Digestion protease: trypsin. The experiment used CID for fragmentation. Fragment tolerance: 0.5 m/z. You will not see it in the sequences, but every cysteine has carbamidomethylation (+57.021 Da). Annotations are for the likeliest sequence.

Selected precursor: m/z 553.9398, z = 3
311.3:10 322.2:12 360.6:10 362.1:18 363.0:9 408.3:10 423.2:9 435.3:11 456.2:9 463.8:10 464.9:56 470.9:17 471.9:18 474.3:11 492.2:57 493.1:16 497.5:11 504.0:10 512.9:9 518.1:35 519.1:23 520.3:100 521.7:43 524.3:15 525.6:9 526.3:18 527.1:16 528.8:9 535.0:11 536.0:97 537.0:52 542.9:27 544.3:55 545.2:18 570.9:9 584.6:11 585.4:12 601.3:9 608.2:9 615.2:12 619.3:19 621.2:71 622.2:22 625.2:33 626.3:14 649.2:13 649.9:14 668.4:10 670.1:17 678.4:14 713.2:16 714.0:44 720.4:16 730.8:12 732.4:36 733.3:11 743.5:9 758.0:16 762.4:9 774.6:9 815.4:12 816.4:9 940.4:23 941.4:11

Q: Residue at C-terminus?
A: R, arginine.

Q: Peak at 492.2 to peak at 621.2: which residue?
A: Gap 129.0: glutamate (E), residue mass 129.0.

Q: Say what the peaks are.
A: 520.3 = b9 2+, 621.2 = y5, 492.2 = y4, 518.1 = y9 2+, 625.2 = b5, 940.4 = b8, 622.2 = y5 13C, 470.9 = b8 2+, 493.1 = y4 13C, 720.4 = y6, 626.3 = b5 13C, 649.2 = y11 2+, 322.2 = y2, 435.3 = y3, 941.4 = b8 13C, 311.3 = y5 2+, 743.5 = b13 2+, 608.2 = b5-NH3

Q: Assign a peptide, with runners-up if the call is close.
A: SFQYVSDLVEGLM[Oxidation]R - 99%

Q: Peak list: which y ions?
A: y2, y3, y4, y5, y6, y9 and y11.

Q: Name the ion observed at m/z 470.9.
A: Peak at m/z 470.9, assigned b8 2+: the first 8 residues (SFQYVSDL), charge 2+.

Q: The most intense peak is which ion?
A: Peak m/z 520.3 -> b9 2+: the first 9 residues (SFQYVSDLV), charge 2+.

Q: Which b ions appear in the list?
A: b5, b8, b9 and b13.